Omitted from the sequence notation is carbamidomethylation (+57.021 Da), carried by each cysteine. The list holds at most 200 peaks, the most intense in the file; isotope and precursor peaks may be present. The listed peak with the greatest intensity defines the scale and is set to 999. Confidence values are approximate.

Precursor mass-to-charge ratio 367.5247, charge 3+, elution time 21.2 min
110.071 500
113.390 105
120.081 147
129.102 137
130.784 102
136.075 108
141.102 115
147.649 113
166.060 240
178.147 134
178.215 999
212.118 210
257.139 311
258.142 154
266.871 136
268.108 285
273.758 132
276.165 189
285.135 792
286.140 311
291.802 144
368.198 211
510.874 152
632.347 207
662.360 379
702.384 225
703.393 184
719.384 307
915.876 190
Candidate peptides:
1. FHPSGGK[+114.0429]TR, probability 0.99
Modifications: a diglycine remnant of ubiquitin on K7; Molecular formula: C47H73N17O14; Precursor error: -0.0 ppm; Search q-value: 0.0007; From protein: Transmembrane protein 187 (TMEM187, Q14656); Location: 253-261; Organism: Homo sapiens
Assigned peaks: {"285.135": "b2", "110.071": "Imm-H", "257.139": "a2", "286.140": "b2 isotope", "719.384": "y6", "632.347": "y5", "276.165": "y2", "120.081": "Imm-F"}

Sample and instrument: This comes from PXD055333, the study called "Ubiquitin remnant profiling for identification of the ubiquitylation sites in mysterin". Source species: Homo sapiens. Sample details: strain: HEK293T; material: cells; genotype: mysterin RZ finger mutant (H4509A) overexpression; extract: K-ε-GG ubiquitin remnant peptide enrichment. Digestion: trypsin. The instrument was Orbitrap Fusion Lumos, and the fragmentation method was HCD.